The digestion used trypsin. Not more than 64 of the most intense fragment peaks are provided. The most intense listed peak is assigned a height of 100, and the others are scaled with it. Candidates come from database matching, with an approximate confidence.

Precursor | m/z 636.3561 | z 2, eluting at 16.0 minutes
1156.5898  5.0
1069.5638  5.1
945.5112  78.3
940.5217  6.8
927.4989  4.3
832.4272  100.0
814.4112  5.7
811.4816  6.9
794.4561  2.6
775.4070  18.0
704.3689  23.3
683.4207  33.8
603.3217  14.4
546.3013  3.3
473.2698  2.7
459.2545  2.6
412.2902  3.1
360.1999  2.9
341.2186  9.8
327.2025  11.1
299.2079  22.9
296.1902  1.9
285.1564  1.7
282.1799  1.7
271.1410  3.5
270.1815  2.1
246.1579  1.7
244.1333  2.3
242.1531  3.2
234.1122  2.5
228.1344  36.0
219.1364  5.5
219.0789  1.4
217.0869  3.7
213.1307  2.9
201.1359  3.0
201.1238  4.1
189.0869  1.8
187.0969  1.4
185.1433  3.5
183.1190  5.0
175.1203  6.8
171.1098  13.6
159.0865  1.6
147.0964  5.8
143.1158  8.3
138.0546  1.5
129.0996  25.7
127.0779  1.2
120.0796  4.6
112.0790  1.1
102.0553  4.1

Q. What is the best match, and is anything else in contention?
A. VAGVLGATGSVGQR 99%

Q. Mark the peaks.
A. 175.1203 -> y1, 360.1999 -> y3, 546.3013 -> y5, 603.3217 -> y6, 704.3689 -> y7, 775.4070 -> y8, 832.4272 -> y9, 945.5112 -> y10, 228.1344 -> b3, 327.2025 -> b4, 814.4112 -> y9-H2O, 927.4989 -> y10-H2O, 143.1158 -> a2, 299.2079 -> a4, 270.1815 -> int. GVL, 285.1564 -> int. VGQ, 341.2186 -> int. AGVL

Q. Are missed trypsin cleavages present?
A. Zero.

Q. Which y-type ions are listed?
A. y1, y3, y5, y6, y7, y8, y9 and y10.